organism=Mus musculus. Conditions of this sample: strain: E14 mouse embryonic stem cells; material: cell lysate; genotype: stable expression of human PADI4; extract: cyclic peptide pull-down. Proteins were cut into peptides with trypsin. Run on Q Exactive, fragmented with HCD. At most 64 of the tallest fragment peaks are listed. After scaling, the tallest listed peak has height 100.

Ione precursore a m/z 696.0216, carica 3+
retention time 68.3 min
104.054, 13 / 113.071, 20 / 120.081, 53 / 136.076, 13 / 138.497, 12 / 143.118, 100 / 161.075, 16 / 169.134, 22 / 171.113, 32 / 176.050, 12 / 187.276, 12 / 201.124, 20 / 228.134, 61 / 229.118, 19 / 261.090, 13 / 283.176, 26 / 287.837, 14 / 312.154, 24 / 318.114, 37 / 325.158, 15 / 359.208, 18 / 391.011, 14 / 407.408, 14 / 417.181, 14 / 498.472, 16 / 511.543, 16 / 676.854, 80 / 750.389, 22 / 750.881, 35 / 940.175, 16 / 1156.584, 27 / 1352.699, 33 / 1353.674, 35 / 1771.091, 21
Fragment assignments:
- 104.05: M immonium
- 120.08: F immonium
- 136.08: Y immonium
- 143.12: a2
- 171.11: b2
- 201.12: internal EV-CO
- 228.13: b3
- 229.12: internal EV
- 261.09: internal ME
- 312.15: internal PVD
- 318.11: internal GME
- 417.18: internal GMEV
- 676.85: y10(2+)
- 750.39: y11(2+)
- 1156.58: y8
- 1352.70: y10
First choice: GLGMEVFPVDFIYRPW(+31.99)K 35%